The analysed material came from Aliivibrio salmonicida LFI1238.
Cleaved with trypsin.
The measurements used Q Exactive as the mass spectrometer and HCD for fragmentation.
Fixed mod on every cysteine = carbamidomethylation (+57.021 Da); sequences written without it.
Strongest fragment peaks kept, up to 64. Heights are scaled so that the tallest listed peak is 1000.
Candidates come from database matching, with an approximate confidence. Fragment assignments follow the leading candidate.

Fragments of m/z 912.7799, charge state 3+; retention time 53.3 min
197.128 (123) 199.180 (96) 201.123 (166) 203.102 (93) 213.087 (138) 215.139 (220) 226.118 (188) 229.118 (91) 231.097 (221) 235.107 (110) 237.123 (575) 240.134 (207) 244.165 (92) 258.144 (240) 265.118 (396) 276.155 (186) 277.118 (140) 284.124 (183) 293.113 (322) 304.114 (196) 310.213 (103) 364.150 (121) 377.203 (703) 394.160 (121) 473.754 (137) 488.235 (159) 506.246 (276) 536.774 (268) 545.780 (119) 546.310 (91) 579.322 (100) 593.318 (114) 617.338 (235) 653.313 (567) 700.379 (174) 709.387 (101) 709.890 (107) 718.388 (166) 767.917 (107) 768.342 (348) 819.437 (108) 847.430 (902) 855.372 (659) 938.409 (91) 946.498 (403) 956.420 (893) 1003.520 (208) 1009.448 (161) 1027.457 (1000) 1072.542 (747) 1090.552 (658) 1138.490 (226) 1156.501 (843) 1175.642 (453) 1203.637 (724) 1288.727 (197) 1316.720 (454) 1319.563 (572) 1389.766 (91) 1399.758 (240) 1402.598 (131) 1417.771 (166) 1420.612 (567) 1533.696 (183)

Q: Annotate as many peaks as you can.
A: 1027.457 y9, 847.430 b7, 956.420 y8, 1156.501 y10, 1072.542 b10-H2O, 1203.637 b11, 377.203 y3, 855.372 y7, 1090.552 b10, 237.123 int(TY-CO), 1319.563 y11, 653.313 y5, 1420.612 y12, 1316.720 b12, 1175.642 a11, 946.498 b8, 265.118 int(TY), 768.342 y6, 293.113 int(YE), 506.246 y4, 536.774 b10-H2O^2, 1399.758 b13-H2O, 258.144 y2-H2O, 617.338 b5, 1138.490 y10-H2O, 231.097 int(TE), 215.139 int(LT), 1003.520 b9, 1288.727 a12, 304.114 int(TSD), 276.155 y2, 1533.696 y13, 700.379 b6-H2O, 201.123 int(SL), 718.388 b6, 1417.771 b13, 1009.448 y9-H2O, 488.235 y4-H2O, 277.118 int(FE), 213.087 int(TE-H2O), 473.754 b8^2, 1402.598 y12-H2O, 197.128 int(LT-H2O), 364.150 int(YEA), 394.160 int(TYE), 545.780 b10^2, 593.318 b11-H2O^2, 819.437 a7, 709.890 b13^2+i, 709.387 b13^2, 203.102 int(TE-CO), 1389.766 a13, 229.118 int(EV), 938.409 y8-H2O

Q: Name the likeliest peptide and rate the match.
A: FRELATEVGSLLTYEATSDFETEK
Confidence: confident

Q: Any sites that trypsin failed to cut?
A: The number of missed sites is 1: after R2.

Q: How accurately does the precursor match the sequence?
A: The calculated m/z equals 912.7799; accordingly, the error equals 0.0 ppm.

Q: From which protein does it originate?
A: Uracil phosphoribosyltransferase (upp, B6EJU2), residues 28 to 51.

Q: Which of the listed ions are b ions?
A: b5, b6, b7, b8, b9, b10, b11, b12 and b13.